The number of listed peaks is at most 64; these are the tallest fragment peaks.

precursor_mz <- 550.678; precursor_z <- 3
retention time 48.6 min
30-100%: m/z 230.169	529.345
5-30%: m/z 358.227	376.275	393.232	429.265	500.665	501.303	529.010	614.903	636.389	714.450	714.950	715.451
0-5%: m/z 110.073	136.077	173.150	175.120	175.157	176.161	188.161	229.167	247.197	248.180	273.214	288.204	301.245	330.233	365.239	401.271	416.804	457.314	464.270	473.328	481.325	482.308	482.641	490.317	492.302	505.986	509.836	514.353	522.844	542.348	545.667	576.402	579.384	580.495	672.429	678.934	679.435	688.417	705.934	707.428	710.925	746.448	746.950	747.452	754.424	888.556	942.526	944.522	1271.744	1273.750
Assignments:
m/z 376.275: y1+
m/z 416.804: y3++
m/z 481.325: y4++
m/z 358.227: b1+
m/z 429.265: b2+
m/z 542.348: b3+
m/z 754.424: b5-CH4SO+
m/z 330.233: a1+
m/z 401.271: a2+
m/z 514.353: a3+
m/z 529.345: p-CH4SO+++
m/z 230.169: whole tag
Shortlist:
* (+229.16)-QALM(+15.99)EVK(+229.16)K(+229.16): probable
Modifications: a TMT 6/10/11-plex tag on the N-terminus, oxidation on M4, a TMT 6/10/11-plex tag on K7 and a TMT 6/10/11-plex tag on K8 | Monoisotopic mass: 1649.0154 Da | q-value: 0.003 | Protein: Hexokinase-1 (Hk1, P17710) | Protein positions: 538-545 | Observed mass: 1649.012 Da | Order not fixed by the main ion series: V6-K7

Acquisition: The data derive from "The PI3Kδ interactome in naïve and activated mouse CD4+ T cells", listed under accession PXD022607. Source species: Mus musculus. Sample conditions: material: CD4+ T cell blasts; extract: streptavidin affinity purification; mixed: p110δ-AviTag vs control pull-down, unstimulated vs TCR-stimulated. The peptides come from proteins digested with trypsin. The measurements used Q Exactive Plus as the mass spectrometer and HCD for fragmentation.